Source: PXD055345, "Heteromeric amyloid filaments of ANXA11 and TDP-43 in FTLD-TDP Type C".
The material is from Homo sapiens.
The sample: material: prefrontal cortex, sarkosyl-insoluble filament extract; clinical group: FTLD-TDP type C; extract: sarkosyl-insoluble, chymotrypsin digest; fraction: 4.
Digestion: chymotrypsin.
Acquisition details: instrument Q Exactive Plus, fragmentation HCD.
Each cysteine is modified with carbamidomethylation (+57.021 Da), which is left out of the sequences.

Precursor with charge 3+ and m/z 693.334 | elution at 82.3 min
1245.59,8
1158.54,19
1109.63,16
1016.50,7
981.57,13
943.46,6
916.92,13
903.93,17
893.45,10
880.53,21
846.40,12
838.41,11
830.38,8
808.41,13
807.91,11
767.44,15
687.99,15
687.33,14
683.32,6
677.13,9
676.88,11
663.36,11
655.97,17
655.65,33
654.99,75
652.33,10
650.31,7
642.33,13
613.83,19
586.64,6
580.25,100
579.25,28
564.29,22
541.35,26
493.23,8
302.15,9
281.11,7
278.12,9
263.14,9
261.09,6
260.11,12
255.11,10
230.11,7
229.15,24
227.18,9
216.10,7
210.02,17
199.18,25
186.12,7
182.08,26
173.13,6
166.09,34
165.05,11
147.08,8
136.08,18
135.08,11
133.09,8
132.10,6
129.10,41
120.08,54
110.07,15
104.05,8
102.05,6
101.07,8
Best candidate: DRMGSVERMGSGIERMGPL (highly likely, 90%)
Modifications: none
Explained intensity: 19%
Backbone bonds with an ion: 7 of 18
Source protein: Heterogeneous nuclear ribonucleoprotein M (HNRNPM, P52272)
Protein positions: 442-460
Organism: Homo sapiens
Neutral mass: 2076.980 Da
Order taken from the database: G4-E7, R8-M9, G10-G17
Interpreted peaks:
  102.05 imm(E)
  104.05 imm(M)
  132.10 y1
  229.15 y2
  255.11 b2-17
  652.33 y12^2
  654.99 y18^3
  687.33 precursor-18^3
  838.41 y16^2
  903.93 y17^2
  916.92 b17-17^2
  1016.50 y10